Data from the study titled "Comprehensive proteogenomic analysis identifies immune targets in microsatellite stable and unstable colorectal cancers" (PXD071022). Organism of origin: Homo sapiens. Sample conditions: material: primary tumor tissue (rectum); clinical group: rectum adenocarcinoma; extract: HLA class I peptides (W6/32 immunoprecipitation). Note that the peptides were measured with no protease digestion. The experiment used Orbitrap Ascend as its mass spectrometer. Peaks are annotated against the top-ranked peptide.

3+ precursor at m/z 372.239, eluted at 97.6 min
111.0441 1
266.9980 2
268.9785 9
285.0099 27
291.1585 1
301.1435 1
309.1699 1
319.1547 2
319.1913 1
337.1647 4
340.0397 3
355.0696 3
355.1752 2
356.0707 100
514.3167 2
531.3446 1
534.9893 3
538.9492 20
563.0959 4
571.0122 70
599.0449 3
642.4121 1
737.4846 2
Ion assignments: 514.3167 = b4, 642.4121 = b5 +K, 737.4846 = b6-H2O
ID: RMLIKLLEV
ID confidence: 90%
Modified residues: none
Chemical formula: C51H95N13O12S
Calculated mass: 1113.6944 Da
Share of listed intensity explained: 2%
Precursor neutral mass: 1113.695 Da